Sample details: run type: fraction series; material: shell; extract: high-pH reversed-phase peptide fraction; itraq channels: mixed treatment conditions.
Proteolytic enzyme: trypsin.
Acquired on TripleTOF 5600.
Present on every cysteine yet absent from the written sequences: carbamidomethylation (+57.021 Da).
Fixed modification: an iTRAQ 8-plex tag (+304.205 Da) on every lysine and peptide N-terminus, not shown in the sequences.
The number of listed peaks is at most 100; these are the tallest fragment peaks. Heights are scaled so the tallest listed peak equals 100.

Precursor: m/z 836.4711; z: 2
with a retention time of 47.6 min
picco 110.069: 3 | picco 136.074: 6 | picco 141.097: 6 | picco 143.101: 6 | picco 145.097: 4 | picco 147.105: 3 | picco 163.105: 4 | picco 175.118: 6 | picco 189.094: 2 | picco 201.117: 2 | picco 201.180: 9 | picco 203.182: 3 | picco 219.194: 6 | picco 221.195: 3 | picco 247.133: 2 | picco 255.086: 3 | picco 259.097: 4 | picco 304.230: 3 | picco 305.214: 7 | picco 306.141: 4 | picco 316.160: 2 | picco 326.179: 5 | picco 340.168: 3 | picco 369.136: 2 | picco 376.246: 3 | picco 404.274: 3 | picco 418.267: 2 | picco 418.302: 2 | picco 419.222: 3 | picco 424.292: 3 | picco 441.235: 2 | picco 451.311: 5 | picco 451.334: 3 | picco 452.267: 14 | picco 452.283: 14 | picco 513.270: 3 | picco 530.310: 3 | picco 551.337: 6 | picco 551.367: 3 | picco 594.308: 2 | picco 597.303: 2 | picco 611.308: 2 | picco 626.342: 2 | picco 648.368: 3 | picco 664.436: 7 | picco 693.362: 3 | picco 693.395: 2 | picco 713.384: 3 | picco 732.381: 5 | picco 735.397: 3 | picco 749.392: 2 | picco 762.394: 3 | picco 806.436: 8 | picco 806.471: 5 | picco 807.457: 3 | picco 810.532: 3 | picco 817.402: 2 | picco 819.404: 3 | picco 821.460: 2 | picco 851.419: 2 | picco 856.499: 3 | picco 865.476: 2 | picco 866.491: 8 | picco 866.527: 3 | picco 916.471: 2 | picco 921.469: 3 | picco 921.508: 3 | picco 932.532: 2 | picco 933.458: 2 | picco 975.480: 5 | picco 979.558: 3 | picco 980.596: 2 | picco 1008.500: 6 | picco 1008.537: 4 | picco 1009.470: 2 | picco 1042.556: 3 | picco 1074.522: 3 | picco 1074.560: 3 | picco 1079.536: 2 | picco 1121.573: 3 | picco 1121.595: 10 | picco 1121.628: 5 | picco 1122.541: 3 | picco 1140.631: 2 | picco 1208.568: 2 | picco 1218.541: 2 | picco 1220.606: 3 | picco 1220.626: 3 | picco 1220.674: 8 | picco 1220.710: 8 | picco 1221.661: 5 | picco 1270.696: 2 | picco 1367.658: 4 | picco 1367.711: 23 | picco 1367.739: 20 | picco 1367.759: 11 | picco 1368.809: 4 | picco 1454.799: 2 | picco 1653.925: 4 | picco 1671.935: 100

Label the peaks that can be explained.
136.074 is imm Y; 175.118 is y1; 305.214 is tag ion; 424.292 is a1; 452.283 is b1; 513.270 is y4-NH3; 530.310 is y4; 664.436 is b3; 693.362 is y5; 806.436 is y6; 866.491 is b5; 921.469 is y7; 979.558 is b6; 1008.500 is y8; 1121.595 is y9; 1220.674 is y10; 1270.696 is b8; 1367.711 is b9-NH3; 1671.935 is p

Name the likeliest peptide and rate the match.
- FVLSDLYQNLR	0.99

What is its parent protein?
SMC hinge domain-containing protein (Ahy_A07g031603, A0A445C4G7), residues 47 to 57.

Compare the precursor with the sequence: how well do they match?
The deviation from the calculated m/z of 836.4722 is -1.3 ppm.

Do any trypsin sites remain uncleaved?
Count: 0.

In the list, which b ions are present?
b1, b3, b5, b6 and b8.